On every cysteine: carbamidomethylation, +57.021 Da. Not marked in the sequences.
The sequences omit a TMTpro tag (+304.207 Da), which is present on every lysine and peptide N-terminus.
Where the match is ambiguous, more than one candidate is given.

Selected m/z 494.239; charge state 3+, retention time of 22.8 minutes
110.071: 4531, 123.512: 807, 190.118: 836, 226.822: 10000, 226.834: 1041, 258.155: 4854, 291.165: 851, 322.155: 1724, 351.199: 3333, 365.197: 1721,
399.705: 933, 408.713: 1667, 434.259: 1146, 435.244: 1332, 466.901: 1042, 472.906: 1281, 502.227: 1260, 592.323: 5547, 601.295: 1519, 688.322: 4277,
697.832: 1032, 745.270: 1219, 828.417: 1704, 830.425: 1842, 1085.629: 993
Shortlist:
1. ETGHSVEDM[Oxidation]R 98%
Modifications: oxidation on M9
Elemental formula: C53[13C]7H98N16[15N]2O23S
Theoretical neutral mass: 1479.6948 Da
Intensity explained: 46%
Bond coverage: 5 of 9
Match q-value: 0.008
Protein match: Glycerol-3-phosphate dehydrogenase (glpD, Q6MR87)
Species: Bdellovibrio bacteriovorus
Precursor neutral mass: 1479.695 Da
Order taken from the database: T2-G3, V6-D8, M9-R10
Fragment matches: y(2) = 322.155; b(1) = 434.259; b(3) = 592.323; b(4)²⁺ = 365.197; b(5)²⁺ = 408.713; y(2)-CH4SO = 258.155; y(4)-CH4SO = 502.227; y(5)-CH4SO = 601.295; b(5)-H2O²⁺ = 399.705; precursor-CH4SO³⁺ = 472.906; imm H = 110.071

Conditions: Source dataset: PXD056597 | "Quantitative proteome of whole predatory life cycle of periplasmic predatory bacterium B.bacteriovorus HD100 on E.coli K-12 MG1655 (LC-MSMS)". Biological source: Bdellovibrio bacteriovorus HD100. Protein cleavage by trypsin. Acquired on Orbitrap Fusion Lumos.